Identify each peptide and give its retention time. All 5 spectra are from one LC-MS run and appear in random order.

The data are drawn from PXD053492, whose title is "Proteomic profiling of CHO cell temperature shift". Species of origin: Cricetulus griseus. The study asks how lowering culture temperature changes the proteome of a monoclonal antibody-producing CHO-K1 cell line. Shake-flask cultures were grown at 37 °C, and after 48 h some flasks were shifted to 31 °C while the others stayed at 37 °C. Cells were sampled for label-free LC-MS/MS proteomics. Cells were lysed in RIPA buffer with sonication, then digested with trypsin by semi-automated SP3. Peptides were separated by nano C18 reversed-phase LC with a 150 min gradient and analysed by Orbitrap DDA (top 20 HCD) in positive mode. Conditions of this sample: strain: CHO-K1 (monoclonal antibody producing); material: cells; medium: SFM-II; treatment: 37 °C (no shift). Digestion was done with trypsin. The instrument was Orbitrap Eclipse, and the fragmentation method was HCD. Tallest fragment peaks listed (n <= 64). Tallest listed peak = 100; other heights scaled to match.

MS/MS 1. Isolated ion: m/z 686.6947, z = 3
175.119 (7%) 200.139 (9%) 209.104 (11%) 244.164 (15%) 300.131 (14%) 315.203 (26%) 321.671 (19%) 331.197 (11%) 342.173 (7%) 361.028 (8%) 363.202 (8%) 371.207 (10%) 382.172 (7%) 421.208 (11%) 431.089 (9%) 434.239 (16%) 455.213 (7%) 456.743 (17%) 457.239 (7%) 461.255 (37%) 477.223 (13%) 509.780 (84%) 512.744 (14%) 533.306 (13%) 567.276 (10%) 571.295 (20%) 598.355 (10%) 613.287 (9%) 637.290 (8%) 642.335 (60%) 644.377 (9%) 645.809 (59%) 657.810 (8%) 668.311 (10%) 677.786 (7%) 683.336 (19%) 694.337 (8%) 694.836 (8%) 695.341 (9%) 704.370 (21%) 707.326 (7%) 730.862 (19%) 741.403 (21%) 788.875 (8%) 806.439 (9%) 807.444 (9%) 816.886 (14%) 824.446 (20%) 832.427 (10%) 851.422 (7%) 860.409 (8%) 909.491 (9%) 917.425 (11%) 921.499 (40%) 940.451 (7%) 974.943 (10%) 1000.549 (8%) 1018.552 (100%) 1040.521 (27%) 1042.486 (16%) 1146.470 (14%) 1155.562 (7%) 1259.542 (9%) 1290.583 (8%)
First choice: HAPPPAAVNGQPPPEPSVPAK (prob. 0.99)
Peak identities:
y_3 +PAK	315.20
y_6 +PSV	598.36
y_8 +PE	824.45
y_9 +P	921.50
y_9++	461.26
y_10 +P	1018.55
y_10++	509.78
b_2 +HA	209.10
b_6	571.30
b_7 +A	642.34
b_7++	321.67
b_8 +V	741.40
b_8++	371.21
b_10++ +NG	456.74
b_11 +Q	1040.52
b_15++	730.86
y_2-H2O	200.14
y_8-H2O	806.44
y_10-H2O	1000.55
NGQ internal	300.13
APPP internal	363.20
PPPE internal	421.21
PPPAA internal	434.24
PPPAAV internal	533.31
Recorded at 49.6 min

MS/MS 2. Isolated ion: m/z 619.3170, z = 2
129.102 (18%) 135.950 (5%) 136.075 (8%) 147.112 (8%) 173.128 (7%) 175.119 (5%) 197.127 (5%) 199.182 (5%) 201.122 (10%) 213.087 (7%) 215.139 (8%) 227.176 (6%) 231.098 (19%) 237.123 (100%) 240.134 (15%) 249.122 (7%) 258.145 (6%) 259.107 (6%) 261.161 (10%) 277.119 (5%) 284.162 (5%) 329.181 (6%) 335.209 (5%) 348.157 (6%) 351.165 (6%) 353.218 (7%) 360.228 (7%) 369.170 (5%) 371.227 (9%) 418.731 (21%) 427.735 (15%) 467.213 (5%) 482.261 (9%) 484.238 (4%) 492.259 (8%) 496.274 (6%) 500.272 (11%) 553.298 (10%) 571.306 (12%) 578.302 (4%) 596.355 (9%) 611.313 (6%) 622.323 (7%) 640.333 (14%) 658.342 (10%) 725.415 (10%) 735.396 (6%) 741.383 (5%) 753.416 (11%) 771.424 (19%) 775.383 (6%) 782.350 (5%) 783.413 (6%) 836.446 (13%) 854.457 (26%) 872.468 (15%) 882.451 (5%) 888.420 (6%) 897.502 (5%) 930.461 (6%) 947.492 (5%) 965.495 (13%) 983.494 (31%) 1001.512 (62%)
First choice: EKLEASITEFA (prob. 0.99)
Peak identities:
y_2 +FA	237.12
y_4 +TE	467.21
b_2 +EK	258.15
b_3 +L	371.23
b_4 +E	500.27
b_5 +A	571.31
b_6 +S	658.34
b_7 +I	771.42
b_8 +T	872.47
b_9 +E	1001.51
y_3-H2O	348.16
b_2-H2O	240.13
b_3-H2O	353.22
b_4-H2O	482.26
b_5-H2O	553.30
b_6-H2O	640.33
b_7-H2O	753.42
b_8-H2O	854.46
b_8-H2O++	427.74
b_9-H2O	983.49
b_9-H2O++	492.26
SI-CO internal	173.13
IT-H2O internal	197.13
SI internal	201.12
TE-H2O internal	213.09
IT internal	215.14
TE internal	231.10
EF-CO internal	249.12
EF-H2O internal	259.11
EF internal	277.12
Recorded at 82.2 min

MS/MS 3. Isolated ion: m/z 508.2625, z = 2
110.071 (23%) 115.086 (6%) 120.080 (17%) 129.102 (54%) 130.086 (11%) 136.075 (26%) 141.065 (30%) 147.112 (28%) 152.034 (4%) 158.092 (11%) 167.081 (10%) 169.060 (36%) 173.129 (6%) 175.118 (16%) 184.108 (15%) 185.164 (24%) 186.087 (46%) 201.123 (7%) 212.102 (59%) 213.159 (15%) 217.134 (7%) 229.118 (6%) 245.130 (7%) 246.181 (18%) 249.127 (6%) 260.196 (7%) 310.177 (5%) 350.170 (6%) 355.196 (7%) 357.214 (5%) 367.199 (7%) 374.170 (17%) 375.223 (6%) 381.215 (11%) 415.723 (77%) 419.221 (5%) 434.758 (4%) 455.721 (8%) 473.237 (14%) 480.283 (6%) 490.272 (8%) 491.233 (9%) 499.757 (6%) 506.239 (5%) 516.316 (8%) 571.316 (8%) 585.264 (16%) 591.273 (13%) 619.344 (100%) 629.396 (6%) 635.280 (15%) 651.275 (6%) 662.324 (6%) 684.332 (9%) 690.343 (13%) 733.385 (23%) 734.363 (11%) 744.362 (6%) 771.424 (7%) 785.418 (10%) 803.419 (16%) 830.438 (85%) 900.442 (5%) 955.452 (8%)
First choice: ANPNPFEVK (prob. 0.99)
Peak identities:
y_1 +K	147.11
y_2 +V	246.18
y_3 +E	375.22
y_5 +PF	619.34
y_5++	310.18
y_6 +N	733.39
y_6++	367.20
y_7 +P	830.44
y_7++	415.72
b_2 +AN	186.09
y_1-H2O	129.10
y_1-NH3	130.09
y_3-H2O	357.21
b_2-NH3	169.06
a_2	158.09
NP-CO internal	184.11
EV-CO internal	201.12
NP internal	212.10
PF-CO internal	217.13
EV internal	229.12
PF internal	245.13
PFE internal	374.17
PFEV internal	473.24
PNPFE internal	585.26
PNPFEV internal	684.33
imm F	120.08
Recorded at 54.5 min

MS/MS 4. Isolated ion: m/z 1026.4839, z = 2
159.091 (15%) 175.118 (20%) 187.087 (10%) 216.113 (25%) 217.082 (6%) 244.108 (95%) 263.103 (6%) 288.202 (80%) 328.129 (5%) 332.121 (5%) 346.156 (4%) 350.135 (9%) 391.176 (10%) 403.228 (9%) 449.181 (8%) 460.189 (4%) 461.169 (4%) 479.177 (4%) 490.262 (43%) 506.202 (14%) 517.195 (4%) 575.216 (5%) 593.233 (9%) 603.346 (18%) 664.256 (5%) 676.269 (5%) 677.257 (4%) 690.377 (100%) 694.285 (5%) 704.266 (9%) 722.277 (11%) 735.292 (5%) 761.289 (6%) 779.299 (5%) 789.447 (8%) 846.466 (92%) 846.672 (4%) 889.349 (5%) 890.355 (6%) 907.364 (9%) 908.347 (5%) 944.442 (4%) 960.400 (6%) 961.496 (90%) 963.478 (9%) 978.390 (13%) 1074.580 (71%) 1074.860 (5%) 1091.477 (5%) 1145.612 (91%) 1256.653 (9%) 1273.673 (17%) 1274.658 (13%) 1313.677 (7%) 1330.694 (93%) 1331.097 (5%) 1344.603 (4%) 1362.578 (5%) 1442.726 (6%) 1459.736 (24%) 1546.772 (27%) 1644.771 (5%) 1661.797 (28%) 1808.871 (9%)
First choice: GWFDSEGQALDGVSISDLR (prob. 0.99)
Peak identities:
y_1 +R	175.12
y_2 +L	288.20
y_3 +D	403.23
y_4 +S	490.26
y_5 +I	603.35
y_6 +S	690.38
y_7 +V	789.45
y_8 +G	846.47
y_9 +D	961.50
y_10 +L	1074.58
y_11 +A	1145.61
y_12 +Q	1273.67
y_13 +G	1330.69
y_14 +E	1459.74
y_15 +S	1546.77
y_16 +D	1661.80
y_17 +F	1808.87
b_2 +GW	244.11
b_3 +F	391.18
b_4 +D	506.20
b_5 +S	593.23
b_6 +E	722.28
b_7 +G	779.30
b_8 +Q	907.36
b_9 +A	978.39
b_10 +L	1091.48
y_12-NH3	1256.65
y_13-NH3	1313.68
y_16-NH3	1644.77
b_6-H2O	704.27
b_7-H2O	761.29
b_8-H2O	889.35
a_2	216.11
a_6	694.29
SE internal	217.08
FD internal	263.10
FDS-H2O internal	332.12
FDS internal	350.14
WFD internal	449.18
FDSE internal	479.18
imm W	159.09
Recorded at 119.2 min

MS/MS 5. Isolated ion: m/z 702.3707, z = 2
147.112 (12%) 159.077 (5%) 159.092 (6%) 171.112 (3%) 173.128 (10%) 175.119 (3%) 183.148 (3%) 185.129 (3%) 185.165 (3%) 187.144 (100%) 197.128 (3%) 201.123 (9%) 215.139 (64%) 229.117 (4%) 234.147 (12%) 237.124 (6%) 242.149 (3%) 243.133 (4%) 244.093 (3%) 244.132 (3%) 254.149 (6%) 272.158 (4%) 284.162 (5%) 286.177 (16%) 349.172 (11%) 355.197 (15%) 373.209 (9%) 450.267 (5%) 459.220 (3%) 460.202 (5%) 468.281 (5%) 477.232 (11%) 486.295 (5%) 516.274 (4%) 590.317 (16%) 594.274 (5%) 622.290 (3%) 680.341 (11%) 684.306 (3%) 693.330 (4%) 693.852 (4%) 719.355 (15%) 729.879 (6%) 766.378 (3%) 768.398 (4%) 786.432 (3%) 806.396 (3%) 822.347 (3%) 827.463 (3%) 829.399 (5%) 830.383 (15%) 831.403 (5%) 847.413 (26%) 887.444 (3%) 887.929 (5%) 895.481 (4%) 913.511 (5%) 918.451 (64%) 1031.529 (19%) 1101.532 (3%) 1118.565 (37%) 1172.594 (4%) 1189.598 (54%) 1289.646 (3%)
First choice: TLASLAQELQDSK (prob. 0.99)
Peak identities:
y_1 +K	147.11
y_2 +S	234.15
y_3 +D	349.17
y_4 +Q	477.23
y_5 +L	590.32
y_6 +E	719.36
y_7 +Q	847.41
y_8 +A	918.45
y_9 +L	1031.53
y_9++	516.27
y_10 +S	1118.57
y_11 +A	1189.60
b_2 +TL	215.14
b_3 +A	286.18
b_4 +S	373.21
b_5 +L	486.30
y_4-H2O	459.22
y_4-NH3	460.20
y_7-H2O	829.40
y_7-NH3	830.38
y_10-NH3	1101.53
y_11-NH3	1172.59
b_2-H2O	197.13
b_4-H2O	355.20
b_5-H2O	468.28
a_2	187.14
prec-NH3++	693.85
AS internal	159.08
SL-CO internal	173.13
LA internal	185.13
SL internal	201.12
LQ internal	242.15
EL internal	243.13
QD internal	244.09
LAS-H2O internal	254.15
LAS internal	272.16
Recorded at 84.6 min